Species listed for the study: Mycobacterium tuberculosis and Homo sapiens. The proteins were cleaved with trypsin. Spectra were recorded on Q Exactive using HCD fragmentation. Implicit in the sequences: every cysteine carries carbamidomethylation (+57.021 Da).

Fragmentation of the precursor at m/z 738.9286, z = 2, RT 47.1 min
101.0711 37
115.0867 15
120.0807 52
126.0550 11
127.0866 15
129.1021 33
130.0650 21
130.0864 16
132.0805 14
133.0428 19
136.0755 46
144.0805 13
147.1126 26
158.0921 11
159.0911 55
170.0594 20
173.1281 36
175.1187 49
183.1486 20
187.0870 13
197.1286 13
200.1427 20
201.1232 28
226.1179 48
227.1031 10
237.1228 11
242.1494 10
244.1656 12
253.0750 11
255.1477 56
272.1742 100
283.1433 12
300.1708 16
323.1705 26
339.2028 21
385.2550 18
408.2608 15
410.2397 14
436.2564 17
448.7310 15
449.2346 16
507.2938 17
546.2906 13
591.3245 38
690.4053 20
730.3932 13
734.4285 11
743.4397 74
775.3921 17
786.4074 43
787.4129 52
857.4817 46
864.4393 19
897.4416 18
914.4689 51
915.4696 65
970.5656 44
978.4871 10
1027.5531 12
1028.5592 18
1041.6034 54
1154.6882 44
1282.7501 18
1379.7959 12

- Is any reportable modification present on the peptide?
  No, nothing to report.

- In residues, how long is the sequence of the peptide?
  Residue count: 14.

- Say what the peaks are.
  101.0711 is imm Q; 158.0921 is y1-NH3; 175.1187 is y1; 323.1705 is b3; 339.2028 is internal-PQL; 408.2608 is a4; 410.2397 is internal-PQLA; 436.2564 is b4; 507.2938 is b5; 690.4053 is y13(2+); 743.4397 is y7; 857.4817 is y8; 970.5656 is y9; 1041.6034 is y10; 1154.6882 is y11; 1282.7501 is y12; 1379.7959 is y13

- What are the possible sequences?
  PPQLALNPSALLSR
Match probability: 0.99

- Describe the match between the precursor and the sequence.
  The calculated m/z equals 738.9303; accordingly, the error equals -2.3 ppm.